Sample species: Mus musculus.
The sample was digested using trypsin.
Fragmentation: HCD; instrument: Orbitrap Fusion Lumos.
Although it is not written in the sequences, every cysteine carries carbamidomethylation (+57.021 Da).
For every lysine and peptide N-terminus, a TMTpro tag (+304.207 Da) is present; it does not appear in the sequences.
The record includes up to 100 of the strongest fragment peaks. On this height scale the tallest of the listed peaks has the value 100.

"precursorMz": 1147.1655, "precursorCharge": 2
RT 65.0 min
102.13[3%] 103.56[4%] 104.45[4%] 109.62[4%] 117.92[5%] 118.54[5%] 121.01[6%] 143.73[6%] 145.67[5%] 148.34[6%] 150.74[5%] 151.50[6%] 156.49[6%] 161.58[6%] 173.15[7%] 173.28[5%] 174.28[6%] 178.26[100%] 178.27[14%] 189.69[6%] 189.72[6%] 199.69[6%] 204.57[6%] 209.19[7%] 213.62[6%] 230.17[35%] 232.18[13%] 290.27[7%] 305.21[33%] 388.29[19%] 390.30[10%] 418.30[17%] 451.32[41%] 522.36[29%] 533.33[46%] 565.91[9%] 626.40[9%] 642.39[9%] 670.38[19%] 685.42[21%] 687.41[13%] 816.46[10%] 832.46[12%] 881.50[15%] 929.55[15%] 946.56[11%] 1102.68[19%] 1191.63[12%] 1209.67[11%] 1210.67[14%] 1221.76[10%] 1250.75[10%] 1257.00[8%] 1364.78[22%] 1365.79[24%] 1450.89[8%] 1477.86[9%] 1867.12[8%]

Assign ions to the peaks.
y1 +K at 451.32, y2 +A at 522.36, y3 +Y at 685.42, y4 +M at 816.46, y5 +L at 929.55, y7 +FD at 1191.63, b1 +L at 418.30, b2 +D at 533.33, b3 +H at 670.38, b4 +K at 1102.68, b6 +FD at 1364.78, b7 +L at 1477.86, a1 at 390.30, a3 at 642.39, int. DHKF at 832.46, intact tag at 305.21, b6 13C at 1365.79

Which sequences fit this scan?
LDHKFDLMYAK (confidence 99%)

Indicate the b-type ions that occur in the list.
b1, b2, b3, b4, b6 and b7.